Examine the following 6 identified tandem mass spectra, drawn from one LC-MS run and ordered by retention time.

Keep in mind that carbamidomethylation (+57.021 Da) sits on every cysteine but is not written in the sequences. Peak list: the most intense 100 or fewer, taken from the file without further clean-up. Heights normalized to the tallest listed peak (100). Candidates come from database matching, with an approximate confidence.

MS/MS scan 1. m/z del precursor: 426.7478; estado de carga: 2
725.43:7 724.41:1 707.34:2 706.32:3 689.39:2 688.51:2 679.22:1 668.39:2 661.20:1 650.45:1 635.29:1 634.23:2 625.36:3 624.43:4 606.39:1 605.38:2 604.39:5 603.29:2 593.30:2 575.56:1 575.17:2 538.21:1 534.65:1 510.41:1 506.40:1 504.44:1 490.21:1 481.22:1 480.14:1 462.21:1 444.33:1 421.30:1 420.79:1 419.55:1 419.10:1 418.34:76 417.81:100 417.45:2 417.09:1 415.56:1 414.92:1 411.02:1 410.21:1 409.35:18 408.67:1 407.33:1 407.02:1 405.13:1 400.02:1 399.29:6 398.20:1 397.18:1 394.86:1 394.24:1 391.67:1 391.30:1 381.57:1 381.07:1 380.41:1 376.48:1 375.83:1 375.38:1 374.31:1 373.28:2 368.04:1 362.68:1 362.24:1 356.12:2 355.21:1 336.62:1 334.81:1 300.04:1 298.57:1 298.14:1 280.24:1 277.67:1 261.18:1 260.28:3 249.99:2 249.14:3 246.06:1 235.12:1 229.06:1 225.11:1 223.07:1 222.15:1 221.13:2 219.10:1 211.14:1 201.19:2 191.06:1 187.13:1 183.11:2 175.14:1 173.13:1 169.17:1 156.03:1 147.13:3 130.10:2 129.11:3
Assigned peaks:
  147.13 y1
  260.28 y2
  373.28 y3
  624.43 y5
  706.32 b6
  129.11 y1-18
  201.19 a2
  417.81 p-18(2+)
  374.31 y3+i
Proposed sequence: EVNHILK
Estimated confidence: 99%

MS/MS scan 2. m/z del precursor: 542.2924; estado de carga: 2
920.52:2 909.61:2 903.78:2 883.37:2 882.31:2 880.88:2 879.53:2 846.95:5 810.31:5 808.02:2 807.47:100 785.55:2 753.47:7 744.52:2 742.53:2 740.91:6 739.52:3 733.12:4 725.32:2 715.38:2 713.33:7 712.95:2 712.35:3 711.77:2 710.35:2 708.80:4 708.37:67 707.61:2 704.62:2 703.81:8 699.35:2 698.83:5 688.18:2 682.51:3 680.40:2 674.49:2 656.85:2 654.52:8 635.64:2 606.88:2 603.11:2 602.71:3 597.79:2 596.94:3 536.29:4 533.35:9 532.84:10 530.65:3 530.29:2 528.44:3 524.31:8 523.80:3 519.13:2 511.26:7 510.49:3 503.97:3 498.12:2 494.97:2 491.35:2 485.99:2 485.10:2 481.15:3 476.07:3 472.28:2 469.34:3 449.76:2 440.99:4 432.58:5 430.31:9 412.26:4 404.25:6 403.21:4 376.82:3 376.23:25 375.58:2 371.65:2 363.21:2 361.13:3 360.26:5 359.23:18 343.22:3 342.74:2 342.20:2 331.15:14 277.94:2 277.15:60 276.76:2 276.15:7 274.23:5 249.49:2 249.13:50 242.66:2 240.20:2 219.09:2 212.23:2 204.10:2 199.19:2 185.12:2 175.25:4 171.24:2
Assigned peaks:
  175.25 y1
  274.23 y2
  331.15 y3
  430.31 y4
  708.37 y6
  807.47 y7
  920.52 y8
  277.15 b2
  376.23 b3
  753.47 b6
  359.23 b3-17
  249.13 a2
  533.35 p-18(2+)
  360.26 b3-17+i
Proposed sequence: YLVYDVGVR
Estimated confidence: 99%

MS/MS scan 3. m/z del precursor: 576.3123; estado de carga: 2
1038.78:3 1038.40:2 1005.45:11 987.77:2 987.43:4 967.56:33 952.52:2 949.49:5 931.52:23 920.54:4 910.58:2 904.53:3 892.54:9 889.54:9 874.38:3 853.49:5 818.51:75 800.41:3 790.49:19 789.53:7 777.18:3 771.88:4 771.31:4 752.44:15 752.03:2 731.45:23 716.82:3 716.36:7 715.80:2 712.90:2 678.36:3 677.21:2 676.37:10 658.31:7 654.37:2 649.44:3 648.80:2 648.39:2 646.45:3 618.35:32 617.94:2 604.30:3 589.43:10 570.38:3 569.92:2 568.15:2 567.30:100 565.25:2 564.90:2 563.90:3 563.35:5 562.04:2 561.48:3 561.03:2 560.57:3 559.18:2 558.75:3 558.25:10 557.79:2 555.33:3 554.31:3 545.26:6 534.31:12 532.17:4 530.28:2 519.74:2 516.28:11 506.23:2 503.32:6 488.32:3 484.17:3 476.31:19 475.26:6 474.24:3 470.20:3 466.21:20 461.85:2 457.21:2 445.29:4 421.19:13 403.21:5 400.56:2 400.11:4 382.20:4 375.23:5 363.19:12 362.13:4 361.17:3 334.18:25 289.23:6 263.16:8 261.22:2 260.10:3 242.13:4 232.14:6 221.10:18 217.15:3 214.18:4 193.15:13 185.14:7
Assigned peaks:
  232.14 y2
  363.19 y3
  476.31 y4
  589.43 y5
  752.44 y6
  853.49 y7
  910.58 y8
  967.56 y9
  185.14 b2
  242.13 b3
  563.35 b6
  676.37 b7
  789.53 b8
  920.54 b9
  382.20 b5-18
  545.26 b6-18
  892.54 y8-18 or a9
  567.30 p-18(2+)
  677.21 b7+i
Proposed sequence: LAGGTYILMGR
Estimated confidence: 99%

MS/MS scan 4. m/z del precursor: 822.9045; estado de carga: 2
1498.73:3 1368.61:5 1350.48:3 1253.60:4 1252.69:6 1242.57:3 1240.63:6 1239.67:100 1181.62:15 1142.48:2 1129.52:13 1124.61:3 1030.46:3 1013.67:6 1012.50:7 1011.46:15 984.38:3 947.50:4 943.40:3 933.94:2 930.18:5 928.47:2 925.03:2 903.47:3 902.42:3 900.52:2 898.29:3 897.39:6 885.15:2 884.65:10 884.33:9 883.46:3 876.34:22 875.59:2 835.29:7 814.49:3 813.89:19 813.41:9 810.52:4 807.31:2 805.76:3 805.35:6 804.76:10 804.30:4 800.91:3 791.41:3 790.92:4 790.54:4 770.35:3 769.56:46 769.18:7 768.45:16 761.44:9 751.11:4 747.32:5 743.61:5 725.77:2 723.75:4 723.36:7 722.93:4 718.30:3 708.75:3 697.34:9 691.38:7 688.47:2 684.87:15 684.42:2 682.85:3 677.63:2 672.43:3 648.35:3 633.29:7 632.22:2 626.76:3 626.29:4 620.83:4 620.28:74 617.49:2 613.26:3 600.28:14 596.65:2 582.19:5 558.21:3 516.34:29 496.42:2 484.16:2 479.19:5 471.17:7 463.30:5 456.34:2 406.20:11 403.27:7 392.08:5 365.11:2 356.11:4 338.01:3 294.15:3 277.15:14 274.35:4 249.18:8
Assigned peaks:
  274.35 y2
  403.27 y3
  516.34 y4
  672.43 y6
  769.56 y7
  884.65 y8
  1239.67 y11
  620.28 y11(2+)
  1368.61 y12
  684.87 y12(2+)
  277.15 b2
  406.20 b3
  632.22 b5
  761.44 b6
  876.34 b7
  1030.46 b9
  1129.52 b10
  1242.57 b11
  1124.61 y10-18
  249.18 a2
  813.89 p-18(2+)
  1240.63 y11+i
Proposed sequence: LYEPEEDPGVLEVR
Estimated confidence: 99%

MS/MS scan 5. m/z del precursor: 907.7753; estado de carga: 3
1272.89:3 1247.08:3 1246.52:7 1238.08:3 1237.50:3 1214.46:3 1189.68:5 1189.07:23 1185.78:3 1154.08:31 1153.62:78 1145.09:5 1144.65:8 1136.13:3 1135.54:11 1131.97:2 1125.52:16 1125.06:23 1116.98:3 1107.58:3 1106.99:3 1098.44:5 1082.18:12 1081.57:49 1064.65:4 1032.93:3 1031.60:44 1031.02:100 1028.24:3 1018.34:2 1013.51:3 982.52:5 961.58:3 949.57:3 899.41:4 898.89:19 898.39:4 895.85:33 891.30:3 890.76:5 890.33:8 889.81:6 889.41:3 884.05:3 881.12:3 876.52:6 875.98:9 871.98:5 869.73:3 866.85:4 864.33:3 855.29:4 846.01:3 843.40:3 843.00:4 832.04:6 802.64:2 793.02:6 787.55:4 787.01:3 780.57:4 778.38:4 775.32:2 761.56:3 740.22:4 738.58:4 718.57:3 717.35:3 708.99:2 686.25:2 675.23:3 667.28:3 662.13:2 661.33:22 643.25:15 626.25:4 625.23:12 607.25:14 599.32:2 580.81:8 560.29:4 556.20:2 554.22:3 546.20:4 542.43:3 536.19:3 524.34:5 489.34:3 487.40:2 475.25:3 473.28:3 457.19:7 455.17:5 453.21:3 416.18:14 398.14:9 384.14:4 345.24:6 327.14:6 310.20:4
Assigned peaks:
  489.34 y4
  949.57 y8
  1064.65 y9
  895.85 y16(2+)
  1031.02 y19(2+)
  1081.57 y20(2+)
  1125.06 y21(2+)
  1153.62 y22(2+)
  1189.07 y23(2+)
  345.24 b4
  416.18 b5
  473.28 b6
  560.29 b7
  661.33 b8
  1144.65 y22-18(2+)
  398.14 b5-18
  643.25 b8-18
  662.13 b8+i
Proposed sequence: ASADAGSTPSSVNALNDVDTMEVTIKK
Estimated confidence: 99%

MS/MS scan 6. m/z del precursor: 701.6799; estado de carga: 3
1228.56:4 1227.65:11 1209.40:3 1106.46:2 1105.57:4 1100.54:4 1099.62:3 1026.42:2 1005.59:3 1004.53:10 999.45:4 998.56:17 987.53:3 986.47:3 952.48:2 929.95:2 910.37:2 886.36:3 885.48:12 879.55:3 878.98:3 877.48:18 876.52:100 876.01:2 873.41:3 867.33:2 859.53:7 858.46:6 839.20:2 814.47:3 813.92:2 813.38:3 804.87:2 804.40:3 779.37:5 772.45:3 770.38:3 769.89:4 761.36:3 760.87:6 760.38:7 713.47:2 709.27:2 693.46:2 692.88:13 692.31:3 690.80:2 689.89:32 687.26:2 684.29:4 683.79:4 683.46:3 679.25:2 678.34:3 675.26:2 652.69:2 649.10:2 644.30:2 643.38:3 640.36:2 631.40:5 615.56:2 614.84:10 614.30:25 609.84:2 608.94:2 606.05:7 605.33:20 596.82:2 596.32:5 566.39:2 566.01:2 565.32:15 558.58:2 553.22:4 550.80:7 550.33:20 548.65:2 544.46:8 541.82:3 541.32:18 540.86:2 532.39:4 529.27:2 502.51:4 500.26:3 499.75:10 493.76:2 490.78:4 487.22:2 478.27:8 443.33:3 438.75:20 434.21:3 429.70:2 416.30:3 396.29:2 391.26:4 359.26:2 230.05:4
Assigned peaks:
  391.26 y3
  478.27 y4
  565.32 y5
  678.34 y6
  779.37 y7
  876.52 y8
  438.75 y8(2+)
  1004.53 y9
  1105.57 y10
  885.48 b8
  998.56 b9
  499.75 b9(2+)
  1099.62 b10
  550.33 b10(2+)
  1227.65 b11
  858.46 y8-18
  544.46 y10-18(2+)
  541.32 b10-18(2+)
  605.33 b11-18(2+)
  614.30 b11(2+) or a5
  679.25 y6+i
  877.48 y8+i
  886.36 b8+i
  999.45 b9+i
  1005.59 y9+i
  1106.46 y10+i
  1228.56 b11+i
Proposed sequence: EHLDFATALTQPTLSSSER
Estimated confidence: 99%

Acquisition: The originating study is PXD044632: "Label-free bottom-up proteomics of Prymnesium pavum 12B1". Species of origin: Prymnesium parvum. Experimental condition: strain: 12B1; material: lyophilized cell pellet; extract: tryptic peptides (urea/SDS lysate). Proteins were cut into peptides with trypsin. Setup: Orbitrap Fusion, CID. The fragment scans are low resolution (about ±0.5 m/z).